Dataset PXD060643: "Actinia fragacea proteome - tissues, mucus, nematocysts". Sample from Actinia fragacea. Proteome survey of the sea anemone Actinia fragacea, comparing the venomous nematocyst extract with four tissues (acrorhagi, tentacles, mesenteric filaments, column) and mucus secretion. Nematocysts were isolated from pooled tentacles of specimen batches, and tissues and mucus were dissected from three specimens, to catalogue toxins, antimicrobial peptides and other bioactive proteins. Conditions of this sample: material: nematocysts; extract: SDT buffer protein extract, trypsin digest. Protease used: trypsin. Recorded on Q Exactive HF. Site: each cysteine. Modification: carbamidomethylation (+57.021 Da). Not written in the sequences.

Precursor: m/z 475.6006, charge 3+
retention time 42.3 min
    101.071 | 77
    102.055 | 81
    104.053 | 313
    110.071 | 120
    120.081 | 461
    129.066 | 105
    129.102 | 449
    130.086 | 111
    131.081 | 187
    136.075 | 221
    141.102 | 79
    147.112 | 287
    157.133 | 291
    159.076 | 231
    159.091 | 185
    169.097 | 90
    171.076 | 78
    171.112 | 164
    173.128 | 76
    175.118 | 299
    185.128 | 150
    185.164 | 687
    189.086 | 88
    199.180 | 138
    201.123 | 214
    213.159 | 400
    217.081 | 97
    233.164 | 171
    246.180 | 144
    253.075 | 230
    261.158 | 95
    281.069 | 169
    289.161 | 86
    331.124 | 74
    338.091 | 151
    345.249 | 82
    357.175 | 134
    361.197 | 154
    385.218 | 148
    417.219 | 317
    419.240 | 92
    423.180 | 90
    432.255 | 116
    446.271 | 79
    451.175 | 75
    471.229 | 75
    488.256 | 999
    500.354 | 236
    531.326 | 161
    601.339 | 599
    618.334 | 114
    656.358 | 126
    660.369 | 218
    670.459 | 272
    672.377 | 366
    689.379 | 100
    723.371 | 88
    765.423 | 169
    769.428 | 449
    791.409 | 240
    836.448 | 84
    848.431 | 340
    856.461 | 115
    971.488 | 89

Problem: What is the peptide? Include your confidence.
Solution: LVLGADSPAIAQNR
Certainty: 0.99

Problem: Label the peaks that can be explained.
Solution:
mz,ion
101.071,Imm-Q
175.118,y1
185.164,a2
213.159,b2
289.161,y2
331.124,internal GADS
357.175,internal LGAD
385.218,y7^2
417.219,y3
471.229,y4-NH3
488.256,y4
601.339,y5
656.358,b7
672.377,y6
769.428,y7
856.461,y8
971.488,y9

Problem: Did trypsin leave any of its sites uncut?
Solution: None present.

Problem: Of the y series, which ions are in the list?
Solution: y1, y2, y3, y4, y5, y6, y7, y8 and y9.

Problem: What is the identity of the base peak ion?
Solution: m/z 488.256 represents y4, namely the last 4 residues (AQNR), charge 1+.

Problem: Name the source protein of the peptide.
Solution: Aspartate aminotransferase (LOC116291719, A0A6P8HQA5, Actinia tenebrosa), residues 91 to 104.